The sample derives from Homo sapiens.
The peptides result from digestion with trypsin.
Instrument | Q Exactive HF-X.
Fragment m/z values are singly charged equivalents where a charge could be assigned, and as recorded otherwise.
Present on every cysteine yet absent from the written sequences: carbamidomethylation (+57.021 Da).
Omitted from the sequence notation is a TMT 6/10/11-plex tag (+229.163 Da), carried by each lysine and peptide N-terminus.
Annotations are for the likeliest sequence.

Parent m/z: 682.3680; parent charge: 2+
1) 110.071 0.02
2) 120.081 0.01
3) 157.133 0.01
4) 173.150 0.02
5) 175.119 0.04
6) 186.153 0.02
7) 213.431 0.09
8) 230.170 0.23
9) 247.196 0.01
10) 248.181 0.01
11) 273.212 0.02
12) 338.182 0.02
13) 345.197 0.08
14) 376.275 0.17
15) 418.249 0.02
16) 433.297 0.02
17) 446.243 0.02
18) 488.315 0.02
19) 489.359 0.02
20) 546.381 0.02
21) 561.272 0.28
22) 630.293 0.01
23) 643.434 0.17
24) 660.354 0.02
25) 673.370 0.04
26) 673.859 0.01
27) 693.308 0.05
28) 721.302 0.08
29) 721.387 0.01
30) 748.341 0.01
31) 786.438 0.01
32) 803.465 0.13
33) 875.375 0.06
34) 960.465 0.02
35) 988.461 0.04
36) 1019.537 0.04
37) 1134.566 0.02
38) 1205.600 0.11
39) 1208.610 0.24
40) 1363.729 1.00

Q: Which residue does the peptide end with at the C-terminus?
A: K (lysine).

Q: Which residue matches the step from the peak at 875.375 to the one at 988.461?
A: The gap comes to 113.086. The residue that fits is leucine or isoleucine (L/I), residue mass 113.084.

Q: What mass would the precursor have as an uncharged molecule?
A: Neutral mass = 2 × (m/z − 1.00728) = 1362.721 Da.

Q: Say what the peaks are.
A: 1363.729: parent, 561.272: b3, 230.170: whole tag, 376.275: y1, 643.434: y4, 803.465: y5, 721.302: b4, 345.197: b1, 875.375: b6, 693.308: a4, 988.461: b7, 1019.537: y7, 960.465: a7, 546.381: y3, 489.359: y2, 446.243: b2, 418.249: a2, 673.859: parent-NH3++, 786.438: y5-NH3

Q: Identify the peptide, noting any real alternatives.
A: DTDCPGIK
Confidence: almost certain, 99%

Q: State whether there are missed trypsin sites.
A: No missed cleavages.